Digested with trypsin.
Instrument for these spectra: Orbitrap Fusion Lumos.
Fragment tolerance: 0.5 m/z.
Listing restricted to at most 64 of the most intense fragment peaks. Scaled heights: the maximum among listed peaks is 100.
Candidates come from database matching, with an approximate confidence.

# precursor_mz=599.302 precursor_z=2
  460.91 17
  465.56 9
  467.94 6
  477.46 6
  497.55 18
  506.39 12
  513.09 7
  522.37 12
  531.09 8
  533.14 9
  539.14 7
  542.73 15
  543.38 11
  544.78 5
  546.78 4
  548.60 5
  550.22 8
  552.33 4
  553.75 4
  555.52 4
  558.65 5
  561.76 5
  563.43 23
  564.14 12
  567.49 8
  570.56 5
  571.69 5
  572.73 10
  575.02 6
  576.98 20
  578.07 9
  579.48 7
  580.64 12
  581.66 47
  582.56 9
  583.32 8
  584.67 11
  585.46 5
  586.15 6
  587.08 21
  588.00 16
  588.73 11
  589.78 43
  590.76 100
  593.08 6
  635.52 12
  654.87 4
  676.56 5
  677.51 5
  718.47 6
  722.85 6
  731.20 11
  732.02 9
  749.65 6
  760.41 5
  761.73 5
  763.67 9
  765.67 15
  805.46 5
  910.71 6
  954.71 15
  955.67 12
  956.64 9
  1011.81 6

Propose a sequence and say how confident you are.
VSTFQLGNGM(+15.99)K
Estimated confidence: confident

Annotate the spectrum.
465.56: y4; 522.37: y5; 635.52: y6; 763.67: y7; 910.71: y8; 506.39: y9^2; 563.43: b5; 676.56: b6; 590.76: precursor-H2O^2

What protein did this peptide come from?
PUM-HD domain-containing protein (SELMODRAFT_440485, D8RDM2), residues 110 to 120 (other genes whose proteins hold it: 1).

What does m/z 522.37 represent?
The peak at m/z 522.37 comes from y5, that is, the last 5 residues (GNGMK), charge 1+.

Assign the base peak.
m/z 590.76 is due to precursor-H2O^2, that is, the whole peptide after loss of water.

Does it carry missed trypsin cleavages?
No site was missed.